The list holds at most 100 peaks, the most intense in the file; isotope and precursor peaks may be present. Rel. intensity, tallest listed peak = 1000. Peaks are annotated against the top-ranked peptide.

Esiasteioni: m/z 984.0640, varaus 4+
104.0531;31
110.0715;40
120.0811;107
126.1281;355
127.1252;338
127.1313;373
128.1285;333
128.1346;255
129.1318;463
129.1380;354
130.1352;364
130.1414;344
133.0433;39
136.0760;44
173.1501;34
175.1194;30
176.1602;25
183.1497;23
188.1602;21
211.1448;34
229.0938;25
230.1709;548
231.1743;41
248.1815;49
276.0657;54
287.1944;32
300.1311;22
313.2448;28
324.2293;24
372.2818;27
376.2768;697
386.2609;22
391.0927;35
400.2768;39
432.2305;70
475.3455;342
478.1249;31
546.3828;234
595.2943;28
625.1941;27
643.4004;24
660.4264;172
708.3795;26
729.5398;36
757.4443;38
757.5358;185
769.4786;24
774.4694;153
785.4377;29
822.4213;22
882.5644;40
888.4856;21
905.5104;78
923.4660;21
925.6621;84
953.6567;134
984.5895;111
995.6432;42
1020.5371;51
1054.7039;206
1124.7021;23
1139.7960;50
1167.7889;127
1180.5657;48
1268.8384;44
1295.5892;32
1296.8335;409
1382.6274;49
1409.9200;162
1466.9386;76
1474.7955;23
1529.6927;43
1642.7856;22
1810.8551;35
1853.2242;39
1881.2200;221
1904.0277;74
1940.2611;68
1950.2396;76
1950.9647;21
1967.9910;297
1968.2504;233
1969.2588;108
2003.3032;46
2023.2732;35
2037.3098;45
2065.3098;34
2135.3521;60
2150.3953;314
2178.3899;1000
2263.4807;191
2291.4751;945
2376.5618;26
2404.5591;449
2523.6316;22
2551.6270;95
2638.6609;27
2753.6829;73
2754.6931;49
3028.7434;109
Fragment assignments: 376.2768 (y1 +K(tmt)) | 475.3455 (y2 +V) | 546.3828 (y3 +A) | 660.4264 (y4 +N) | 774.4694 (y5 +N) | 905.5104 (y6 +M) | 1020.5371 (y7 +D) | 1180.5657 (y8 +C(cam)) | 1295.5892 (y9 +D) | 1382.6274 (y10 +S) | 1529.6927 (y11 +F) | 1642.7856 (y12 +I) | 287.1944 (b1 +(tmt)-G) | 400.2768 (b2 +I) | 757.5358 (b3 +K(tmt)) | 953.6567 (b5 +PV) | 1054.7039 (b6 +T) | 1167.7889 (b7 +L) | 1296.8335 (b8 +E) | 1409.9200 (b9 +L) | 1466.9386 (b10 +G) | 1881.2200 (b12 +GK(tmt)) | 1968.2504 (b13 +S) | 2065.3098 (b14 +P) | 2178.3899 (b15 +L) | 2291.4751 (b16 +I) | 2404.5591 (b17 +I) | 2551.6270 (b18 +F) | 2638.6609 (b19 +S) | 2753.6829 (b20 +D) | 3028.7434 (b22 +C(cam)D) | 643.4004 (y4-17) | 757.4443 (y5-17) | 888.4856 (y6-17) | 1950.2396 (b13-18) | 372.2818 (a2) | 729.5398 (a3) | 925.6621 (a5) | 1139.7960 (a7) | 1268.8384 (a8) | 1853.2242 (a12) | 1940.2611 (a13) | 2037.3098 (a14) | 2150.3953 (a15) | 2263.4807 (a16) | 2376.5618 (a17) | 2523.6316 (a18) | 183.1497 (int. PL-28) | 211.1448 (int. PL) | 229.0938 (int. NN) | 276.0657 (int. DC(cam)) | 300.1311 (int. NNA) | 324.2293 (int. PLI) | 391.0927 (int. DC(cam)D) | 478.1249 (int. SDC(cam)D) | 104.0531 (immonium M) | 120.0811 (immonium F) | 133.0433 (immonium C(cam)) | 230.1709 (intact tag) | 126.1281 (reporter ion) | 127.1252 (reporter ion) | 127.1313 (reporter ion) | 128.1285 (reporter ion) | 128.1346 (reporter ion) | 129.1318 (reporter ion) | 129.1380 (reporter ion) | 130.1352 (reporter ion) | 130.1414 (reporter ion) | 231.1743 (intact tag isotope) | 1969.2588 (b13 isotope) | 2754.6931 (b20 isotope)
Putative IDs:
- (tmt)-GIK(tmt)PVTLELGGK(tmt)SPLIIFSDC(cam)DMNNAVK(tmt): firm
PTMs: a TMT 6/10/11-plex tag on the N-terminus, a TMT 6/10/11-plex tag on K3, a TMT 6/10/11-plex tag on K12, carbamidomethylation on C21 and a TMT 6/10/11-plex tag on K28; Precursor mass error: -0.5 ppm; Share of listed intensity explained: 90%; Cleavages seen: 25 of 27; From protein: 4-trimethylaminobutyraldehyde dehydrogenase (ALDH9A1, P49189); Position in protein: 247-274; Neutral mass: 3932.227 Da

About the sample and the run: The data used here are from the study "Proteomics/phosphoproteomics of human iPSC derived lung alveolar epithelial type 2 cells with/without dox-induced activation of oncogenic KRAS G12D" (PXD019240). Sample from Homo sapiens. Experimental condition: strain: iPSC line with NKX2-1 GFP and SFTPC tdTomato reporters; material: iPSC-derived alveolar epithelial type 2 cells; genotype: doxycycline-inducible KRAS G12D in AAVS1; extract: whole proteome; tmt mix: doxycycline vs vehicle. Protease used: trypsin. Source instrument: Q Exactive HF-X. Processing: isotope clusters collapsed and converted to charge 1; other peaks left as measured.